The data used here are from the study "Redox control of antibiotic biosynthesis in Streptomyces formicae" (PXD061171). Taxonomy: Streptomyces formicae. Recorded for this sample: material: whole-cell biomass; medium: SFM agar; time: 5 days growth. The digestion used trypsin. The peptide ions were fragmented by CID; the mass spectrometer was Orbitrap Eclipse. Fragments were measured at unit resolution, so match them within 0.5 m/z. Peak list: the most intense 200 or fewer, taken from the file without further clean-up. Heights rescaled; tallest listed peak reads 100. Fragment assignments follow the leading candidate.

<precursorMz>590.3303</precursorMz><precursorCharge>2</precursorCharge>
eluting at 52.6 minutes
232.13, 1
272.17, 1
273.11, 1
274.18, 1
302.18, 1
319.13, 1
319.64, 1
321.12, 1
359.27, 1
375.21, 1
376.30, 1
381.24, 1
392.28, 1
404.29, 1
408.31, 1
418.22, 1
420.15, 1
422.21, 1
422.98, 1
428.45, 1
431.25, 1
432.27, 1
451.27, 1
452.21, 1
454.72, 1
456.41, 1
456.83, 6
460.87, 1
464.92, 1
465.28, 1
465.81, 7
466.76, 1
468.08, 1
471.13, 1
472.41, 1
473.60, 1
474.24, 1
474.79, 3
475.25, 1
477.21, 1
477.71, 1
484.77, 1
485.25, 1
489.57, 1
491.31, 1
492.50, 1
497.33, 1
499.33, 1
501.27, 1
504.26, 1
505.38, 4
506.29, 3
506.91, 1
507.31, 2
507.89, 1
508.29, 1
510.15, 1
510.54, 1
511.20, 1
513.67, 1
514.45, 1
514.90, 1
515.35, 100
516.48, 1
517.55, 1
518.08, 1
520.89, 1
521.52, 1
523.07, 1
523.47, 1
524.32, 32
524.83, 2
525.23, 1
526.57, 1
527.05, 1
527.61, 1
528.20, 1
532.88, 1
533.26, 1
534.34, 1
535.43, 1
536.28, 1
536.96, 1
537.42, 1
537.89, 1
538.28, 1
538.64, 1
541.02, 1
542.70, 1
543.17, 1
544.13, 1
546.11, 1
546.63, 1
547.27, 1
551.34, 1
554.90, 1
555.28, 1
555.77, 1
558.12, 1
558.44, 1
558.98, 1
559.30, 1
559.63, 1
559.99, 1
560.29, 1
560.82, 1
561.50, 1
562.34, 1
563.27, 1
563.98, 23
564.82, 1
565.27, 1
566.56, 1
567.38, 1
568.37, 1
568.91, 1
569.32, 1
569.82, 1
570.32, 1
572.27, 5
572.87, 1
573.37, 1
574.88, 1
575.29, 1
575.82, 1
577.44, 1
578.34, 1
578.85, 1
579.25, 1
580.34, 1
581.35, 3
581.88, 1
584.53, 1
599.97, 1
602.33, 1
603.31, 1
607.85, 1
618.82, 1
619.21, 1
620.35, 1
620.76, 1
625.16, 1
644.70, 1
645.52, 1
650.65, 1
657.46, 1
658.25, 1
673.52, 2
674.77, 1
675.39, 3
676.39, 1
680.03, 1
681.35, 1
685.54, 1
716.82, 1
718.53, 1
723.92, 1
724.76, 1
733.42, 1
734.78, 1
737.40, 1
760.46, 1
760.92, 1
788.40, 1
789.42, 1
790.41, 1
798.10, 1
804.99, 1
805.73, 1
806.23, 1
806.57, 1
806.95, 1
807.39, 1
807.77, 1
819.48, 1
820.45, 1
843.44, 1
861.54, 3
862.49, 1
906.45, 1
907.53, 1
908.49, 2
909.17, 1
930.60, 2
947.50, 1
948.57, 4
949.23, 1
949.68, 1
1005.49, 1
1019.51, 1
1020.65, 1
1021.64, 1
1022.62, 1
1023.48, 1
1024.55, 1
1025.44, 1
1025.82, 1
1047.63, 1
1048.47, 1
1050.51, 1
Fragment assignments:
y7 675.39
b2 505.38
b6 861.54
b7 948.57
b7-H2O 930.60
precursor-H2O²⁺ 581.35
y7 M+1 676.39
b6 M+1 862.49
Suggested sequence: (tmtpro)-SLPASTSVN
Confidence: 90%
Molecular formula: C44[13C]7H87N11[15N]2O18
Precursor mass error: -0.6 ppm
Bond coverage: 3 of 8
Source protein: Uncharacterized protein (KY5_3090, A0A291Q967)
Neutral mass: 1178.646 Da
Residues whose order the peaks leave open: S1-L2, P3-T6, V8-N9